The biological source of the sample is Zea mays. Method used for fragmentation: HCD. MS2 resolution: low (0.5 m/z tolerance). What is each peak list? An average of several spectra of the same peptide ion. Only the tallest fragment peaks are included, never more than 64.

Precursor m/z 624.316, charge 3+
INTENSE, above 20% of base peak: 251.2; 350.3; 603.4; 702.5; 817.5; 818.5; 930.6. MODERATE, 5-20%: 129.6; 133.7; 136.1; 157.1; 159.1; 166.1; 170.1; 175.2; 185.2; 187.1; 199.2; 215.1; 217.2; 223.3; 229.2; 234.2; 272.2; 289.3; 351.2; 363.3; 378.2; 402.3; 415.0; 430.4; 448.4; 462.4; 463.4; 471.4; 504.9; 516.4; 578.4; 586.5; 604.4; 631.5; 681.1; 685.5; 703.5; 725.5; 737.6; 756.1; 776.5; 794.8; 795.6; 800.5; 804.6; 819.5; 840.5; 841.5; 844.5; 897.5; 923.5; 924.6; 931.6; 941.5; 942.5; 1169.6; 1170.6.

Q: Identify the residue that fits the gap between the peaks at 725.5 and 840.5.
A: Delta = 115.0; match: aspartate (D) (residue mass 115.0).

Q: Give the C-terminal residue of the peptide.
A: It is arginine (R).

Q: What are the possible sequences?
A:
1. LHVIDM[+15.9949]DTIDVSNLNR, probability 99%

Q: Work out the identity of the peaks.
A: y1+ = 175.2, y2+ = 289.3, y3+ = 402.3, y4+ = 516.4, y5+ = 603.4, y6+ = 702.5, y7+ = 817.5, y8+ = 930.6, b2+ = 251.2, b3+ = 350.3, b4+ = 463.4, b5+ = 578.4, b6+ = 725.5, b6++ = 363.3, b7+ = 840.5, b8+ = 941.5, b8++ = 471.4, b10+ = 1169.6, y1-H2O+ = 157.1, y2-NH3+ = 272.2, y6-NH3+ = 685.5, y7-NH3+ = 800.5, b8-H2O+ = 923.5, b8-H2O++ = 462.4, a2+ = 223.3, b3+ isotope = 351.2, y5+ isotope = 604.4, y6+ isotope = 703.5, y7+ isotope = 818.5, b7+ isotope = 841.5, b8-H2O+ isotope = 924.6, y8+ isotope = 931.6, b8+ isotope = 942.5, b10+ isotope = 1170.6

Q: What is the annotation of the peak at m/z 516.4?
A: The ion y4+ gives the peak at m/z 516.4; it corresponds to the last 4 residues (NLNR), charge 1+.

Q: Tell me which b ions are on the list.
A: b2, b3, b4, b5, b6, b7, b8 and b10.

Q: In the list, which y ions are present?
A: y1, y2, y3, y4, y5, y6, y7 and y8.